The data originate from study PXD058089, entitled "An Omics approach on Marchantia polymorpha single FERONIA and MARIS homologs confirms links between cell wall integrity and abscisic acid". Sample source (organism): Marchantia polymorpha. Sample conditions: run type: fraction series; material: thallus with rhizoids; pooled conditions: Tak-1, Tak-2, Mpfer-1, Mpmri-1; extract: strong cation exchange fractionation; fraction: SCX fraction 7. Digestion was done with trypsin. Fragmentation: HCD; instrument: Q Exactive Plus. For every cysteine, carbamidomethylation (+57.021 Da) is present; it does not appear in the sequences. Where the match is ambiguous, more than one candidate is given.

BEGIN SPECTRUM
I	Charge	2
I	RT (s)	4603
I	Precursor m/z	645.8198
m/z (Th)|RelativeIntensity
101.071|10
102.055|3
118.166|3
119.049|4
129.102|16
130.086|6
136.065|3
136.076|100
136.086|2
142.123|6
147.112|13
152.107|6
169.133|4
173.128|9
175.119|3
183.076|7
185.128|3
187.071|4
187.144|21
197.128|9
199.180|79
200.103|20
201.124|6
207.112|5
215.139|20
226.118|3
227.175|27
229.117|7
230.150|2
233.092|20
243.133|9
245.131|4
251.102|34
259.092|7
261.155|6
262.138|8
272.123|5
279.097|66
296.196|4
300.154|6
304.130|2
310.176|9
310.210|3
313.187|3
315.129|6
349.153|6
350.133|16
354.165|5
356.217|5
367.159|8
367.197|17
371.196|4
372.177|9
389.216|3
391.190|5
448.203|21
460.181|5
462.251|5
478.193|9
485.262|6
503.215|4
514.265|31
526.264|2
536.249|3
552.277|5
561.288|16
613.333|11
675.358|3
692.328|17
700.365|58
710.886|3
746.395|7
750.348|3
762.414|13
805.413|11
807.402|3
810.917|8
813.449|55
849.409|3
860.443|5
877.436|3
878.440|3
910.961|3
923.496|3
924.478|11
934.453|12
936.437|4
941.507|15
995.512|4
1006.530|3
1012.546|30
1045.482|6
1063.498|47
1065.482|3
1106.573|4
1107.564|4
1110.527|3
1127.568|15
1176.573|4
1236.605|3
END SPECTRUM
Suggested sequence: YDAQISVFGYK
Probability: 0.99
PTMs: none
Precursor mass error: -3.2 ppm
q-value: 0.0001
Organism: Marchantia polymorpha
Matched peaks: Imm-Q (101.071), y1-H2O (129.102), y1-NH3 (130.086), Imm-Y (136.076), y1 (147.112), int IS-CO (173.128), int DA (187.071), int AQ (200.103), int IS (201.124), a2 (251.102), b2 (279.097), y2 (310.176), int AQI (313.187), int DAQ (315.129), b3 (350.133), y3 (367.197), b4-H2O (460.181), y8-H2O(2+) (462.251), b4 (478.193), y4 (514.265), y5 (613.333), y6 (700.365), y7 (813.449), y8-H2O (923.496), y8-NH3 (924.478), y8 (941.507), y9-NH3 (995.512), y9 (1012.546), y10 (1127.568)
Likely interfering peptide: LTVEAALETKDPLYQNK (3+, m/z 645.01): b2 (215.139), y2 (261.155), y3 (389.216), y4 (552.277), y6 (762.414), y7 (877.436)